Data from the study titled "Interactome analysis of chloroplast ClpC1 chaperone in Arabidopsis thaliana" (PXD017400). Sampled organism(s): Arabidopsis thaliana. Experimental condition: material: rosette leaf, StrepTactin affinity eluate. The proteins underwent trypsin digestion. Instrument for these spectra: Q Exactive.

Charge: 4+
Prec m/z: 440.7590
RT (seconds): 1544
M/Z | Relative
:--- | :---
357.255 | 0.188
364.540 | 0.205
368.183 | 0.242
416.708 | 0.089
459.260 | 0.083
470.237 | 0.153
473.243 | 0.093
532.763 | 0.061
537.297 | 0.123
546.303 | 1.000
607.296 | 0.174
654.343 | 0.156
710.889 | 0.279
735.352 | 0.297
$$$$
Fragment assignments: 546.30 = y9^2 | 710.89 = y12^2 | 364.54 = y9^3 | 357.26 = y3 | 607.30 = internal PRTDH | 654.34 = y11^2 | 470.24 = internal TDPR | 537.30 = y9-H2O^2
Interpretation: LLILTDPRTDHQPIK (confidence 0.90)
PTMs: none; Precursor error: +4.4 ppm; Matched intensity: 72%; Backbone bonds with an ion: 4 of 14; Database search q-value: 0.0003; Measured neutral mass: 1759.007 Da; Order taken from the database: T5-D6, P7-Q12, P13-K15